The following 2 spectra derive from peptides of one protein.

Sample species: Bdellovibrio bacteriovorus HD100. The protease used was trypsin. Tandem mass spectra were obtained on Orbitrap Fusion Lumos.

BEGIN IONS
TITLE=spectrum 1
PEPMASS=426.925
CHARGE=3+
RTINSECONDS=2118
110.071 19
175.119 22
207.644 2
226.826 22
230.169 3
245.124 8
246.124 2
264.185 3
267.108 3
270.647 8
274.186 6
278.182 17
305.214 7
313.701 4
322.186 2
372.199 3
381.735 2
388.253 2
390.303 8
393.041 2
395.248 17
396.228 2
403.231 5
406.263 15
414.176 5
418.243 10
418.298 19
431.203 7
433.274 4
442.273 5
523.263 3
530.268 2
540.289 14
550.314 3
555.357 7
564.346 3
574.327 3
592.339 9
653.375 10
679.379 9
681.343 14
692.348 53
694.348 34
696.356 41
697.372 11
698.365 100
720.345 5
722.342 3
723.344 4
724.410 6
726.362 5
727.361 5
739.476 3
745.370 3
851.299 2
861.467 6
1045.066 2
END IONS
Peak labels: y1+ 175.119, b1+ 418.298, imm(H) 110.071, b2++ 278.182, y4+ 540.289, y5+ 653.375, y4++ 270.647, a1+ 390.303, b2+ 555.357, whole tag 305.214, y6+ 724.410, y2+ 274.186, y7+ 861.467, y3+ 403.231, b3++ 313.701, b4+ 739.476, y4-NH3+ 523.263, int HAI 322.186
Top hit: [TMTpro]-IHAIHEVR (99%)

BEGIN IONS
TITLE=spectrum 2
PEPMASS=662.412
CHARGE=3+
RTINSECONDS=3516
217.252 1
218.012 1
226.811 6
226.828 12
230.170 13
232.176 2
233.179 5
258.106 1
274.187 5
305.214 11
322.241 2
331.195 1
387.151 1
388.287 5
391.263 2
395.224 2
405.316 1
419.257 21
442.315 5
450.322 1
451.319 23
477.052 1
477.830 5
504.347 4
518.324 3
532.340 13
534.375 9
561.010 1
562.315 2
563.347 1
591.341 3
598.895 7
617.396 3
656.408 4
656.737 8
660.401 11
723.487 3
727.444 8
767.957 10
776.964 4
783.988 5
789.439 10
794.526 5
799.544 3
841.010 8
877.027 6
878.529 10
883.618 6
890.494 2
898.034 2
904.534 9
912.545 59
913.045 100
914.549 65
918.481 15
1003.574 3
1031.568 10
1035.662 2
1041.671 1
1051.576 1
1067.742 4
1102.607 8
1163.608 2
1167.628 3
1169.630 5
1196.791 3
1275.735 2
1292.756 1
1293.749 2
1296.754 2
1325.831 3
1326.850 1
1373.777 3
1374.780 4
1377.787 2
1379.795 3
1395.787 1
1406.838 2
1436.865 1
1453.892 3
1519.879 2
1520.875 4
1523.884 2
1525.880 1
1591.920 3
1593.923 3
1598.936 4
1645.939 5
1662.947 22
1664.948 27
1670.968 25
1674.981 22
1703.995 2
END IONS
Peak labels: y1+ 451.319, b1+ 419.257, b5+ 918.481, b2+ 532.340, b3+ 660.401, whole tag 305.214, b6+ 1031.568, b8++ 767.957, b4+ 789.439, y4++ 534.375, b7+ 1102.607, p-NH3+++ 656.737, y7++ 727.444, y5++ 598.895, y2+ 883.618, y8++ 783.988, y3++ 477.830, y2++ 442.315, a2+ 504.347, p-H2O+++ 656.408, y4+ 1067.742, y5+ 1196.791, y6+ 1325.831, a6+ 1003.574, y7+ 1453.892, a1+ 391.263, a5+ 890.494, y7-NH3+ 1436.865, int QEE 387.151
Top hit: [TMTpro]-NIQEELAK[TMTpro]K[TMTpro] (99%)

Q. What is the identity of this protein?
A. Elongation factor G 2 (fusA2, Q6MP77).

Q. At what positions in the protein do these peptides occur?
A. IHAIHEVR (37-44), NIQEELAKK (684-692).

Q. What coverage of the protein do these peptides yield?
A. 17 of 702 residues (2%).